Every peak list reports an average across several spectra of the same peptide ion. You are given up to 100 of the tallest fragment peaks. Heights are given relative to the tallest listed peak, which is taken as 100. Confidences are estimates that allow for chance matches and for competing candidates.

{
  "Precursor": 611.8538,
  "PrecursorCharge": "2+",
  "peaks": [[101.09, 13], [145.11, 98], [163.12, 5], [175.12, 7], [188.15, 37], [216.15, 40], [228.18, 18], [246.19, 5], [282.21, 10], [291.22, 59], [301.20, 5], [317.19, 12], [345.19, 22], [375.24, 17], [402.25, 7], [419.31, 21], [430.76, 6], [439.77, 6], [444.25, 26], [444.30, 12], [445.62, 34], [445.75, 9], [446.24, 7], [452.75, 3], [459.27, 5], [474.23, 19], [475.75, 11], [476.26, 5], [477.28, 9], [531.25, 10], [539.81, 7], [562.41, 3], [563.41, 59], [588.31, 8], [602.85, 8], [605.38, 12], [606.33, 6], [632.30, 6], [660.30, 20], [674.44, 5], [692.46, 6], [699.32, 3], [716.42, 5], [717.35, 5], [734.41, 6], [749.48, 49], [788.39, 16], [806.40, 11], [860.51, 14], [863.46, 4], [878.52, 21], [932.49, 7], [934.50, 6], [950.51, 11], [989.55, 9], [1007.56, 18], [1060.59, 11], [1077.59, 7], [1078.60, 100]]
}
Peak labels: 291.22 = y1 +K(+144.10); 563.41 = y2 +K(+144.10); 692.46 = y3 +E; 749.48 = y4 +G; 375.24 = y4^2; 878.52 = y5 +E; 439.77 = y5^2; 1007.56 = y6 +E; 216.15 = b1 +(+144.10)-A; 345.19 = b2 +E; 474.23 = b3 +E; 531.25 = b4 +G; 660.30 = b5 +E; 932.49 = b6 +K(+144.10); 674.44 = y3-H2O; 860.51 = y5-H2O; 430.76 = y5-H2O^2; 989.55 = y6-H2O; 188.15 = a1; 317.19 = a2; 446.24 = a3; 632.30 = a5; 602.85 = parent-H2O^2; 402.25 = internal EK(+144.10); 459.27 = internal GEK(+144.10); 588.31 = internal EGEK(+144.10); 145.11 = whole tag
First choice: (+144.10)-AEEGEK(+144.10)K(+144.10) (confidence 99%)
Modifications: an iTRAQ 4-plex tag on the N-terminus, an iTRAQ 4-plex tag on K6 and an iTRAQ 4-plex tag on K7 | Theoretical neutral mass: 1221.6930 Da | Matched intensity: 58% | Backbone bonds with an ion: 6 of 6 | Protein: Rubisco accumulation factor 1.2, chloroplastic (RAF1.2, Q9SR19) | Residues whose order the peaks leave open: none

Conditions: The sample comes from Arabidopsis thaliana. How were the ions fragmented? By HCD.